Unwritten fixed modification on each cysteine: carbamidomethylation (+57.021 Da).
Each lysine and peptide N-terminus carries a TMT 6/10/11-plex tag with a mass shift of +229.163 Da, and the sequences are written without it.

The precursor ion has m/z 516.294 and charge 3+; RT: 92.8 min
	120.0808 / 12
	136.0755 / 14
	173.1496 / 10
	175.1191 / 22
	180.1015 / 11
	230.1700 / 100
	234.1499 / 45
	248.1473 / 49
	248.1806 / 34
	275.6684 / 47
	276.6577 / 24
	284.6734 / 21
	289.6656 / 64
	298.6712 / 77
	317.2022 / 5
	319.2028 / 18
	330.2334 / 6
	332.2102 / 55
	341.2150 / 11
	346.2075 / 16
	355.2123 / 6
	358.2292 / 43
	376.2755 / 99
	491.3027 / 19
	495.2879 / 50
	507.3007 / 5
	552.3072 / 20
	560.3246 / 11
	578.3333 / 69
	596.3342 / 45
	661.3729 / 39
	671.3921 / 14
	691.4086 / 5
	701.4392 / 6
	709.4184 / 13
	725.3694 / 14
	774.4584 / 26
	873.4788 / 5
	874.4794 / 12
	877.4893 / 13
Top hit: QHTILM(ox)SDK (very high)
PTMs: oxidation on M6
Molecular formula: C61[13C]8H117N15[15N]2O20S
Bonds covered: 8 of 8
Protein match: Microtubule-actin cross-linking factor 1, isoforms 1/2/3/4/5 (MACF1, Q9UPN3)
Neutral mass: 1545.860 Da
Order not fixed by the main ion series: none
Peak assignments: [(376.2755, "y1"), (491.3027, "y2"), (578.3333, "y3"), (725.3694, "y4"), (358.2292, "b1"), (495.2879, "b2"), (248.1473, "b2(2+)"), (596.3342, "b3"), (298.6712, "b3(2+)"), (709.4184, "b4"), (355.2123, "b4(2+)"), (560.3246, "y3-H2O"), (661.3729, "y4-CH4SO"), (774.4584, "y5-CH4SO"), (691.4086, "b4-H2O"), (346.2075, "b4-H2O(2+)"), (330.2334, "a1"), (230.1700, "whole tag")]

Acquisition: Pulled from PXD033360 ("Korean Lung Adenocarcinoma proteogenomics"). Derived from Homo sapiens. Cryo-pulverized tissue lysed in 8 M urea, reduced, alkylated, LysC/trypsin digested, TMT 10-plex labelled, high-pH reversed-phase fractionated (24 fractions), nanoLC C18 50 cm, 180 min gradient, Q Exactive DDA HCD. Experimental condition: material: lung tissue; clinical group: never-smoker lung adenocarcinoma without EGFR or ALK alteration; extract: tryptic peptides, high-pH reversed-phase fraction, global proteome; fraction: 19. Enzymatic digestion was performed using trypsin. Mass spectrometer: Q Exactive. Fragmentation method: HCD.